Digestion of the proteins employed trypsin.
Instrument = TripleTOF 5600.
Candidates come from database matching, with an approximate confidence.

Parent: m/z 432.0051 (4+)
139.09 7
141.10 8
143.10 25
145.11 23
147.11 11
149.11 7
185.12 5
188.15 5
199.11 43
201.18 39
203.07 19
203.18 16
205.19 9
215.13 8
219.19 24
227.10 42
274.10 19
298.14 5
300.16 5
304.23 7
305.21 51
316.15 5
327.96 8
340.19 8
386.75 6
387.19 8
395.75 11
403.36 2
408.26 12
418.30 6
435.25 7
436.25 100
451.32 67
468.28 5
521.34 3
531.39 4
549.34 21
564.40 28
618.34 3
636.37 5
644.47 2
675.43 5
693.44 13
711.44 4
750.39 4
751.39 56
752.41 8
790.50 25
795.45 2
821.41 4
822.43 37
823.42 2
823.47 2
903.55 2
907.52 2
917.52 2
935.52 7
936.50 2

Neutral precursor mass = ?
1723.991 Da, i.e. (m/z − 1.00728) × 4.

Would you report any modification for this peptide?
Yes, an iTRAQ 8-plex tag on the N-terminus and an iTRAQ 8-plex tag on K10.

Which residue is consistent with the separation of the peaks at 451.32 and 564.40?
The interval measures 113.08 and matches leucine or isoleucine (L/I), residue mass 113.08.

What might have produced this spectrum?
[+304.2054]-MISDAIPELK[+304.2054]
Certainty: 99%
Runners-up: none

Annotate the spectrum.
{"199.11": "internal-PE-CO", "227.10": "internal-PE", "274.10": "internal-SDA", "300.16": "internal-DAI", "305.21": "tag ion", "386.75": "y4-H2O++", "387.19": "internal-ISDA", "395.75": "y4++", "408.26": "a1", "436.25": "b1", "451.32": "y1", "521.34": "a2", "549.34": "b2", "564.40": "y2", "636.37": "b3", "675.43": "y3-H2O", "693.44": "y3", "751.39": "b4", "790.50": "y4", "822.43": "b5", "907.52": "a6", "917.52": "b6-H2O", "935.52": "b6"}

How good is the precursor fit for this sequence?
Compared with the calculated m/z (432.0074), the error amounts to -5.3 ppm.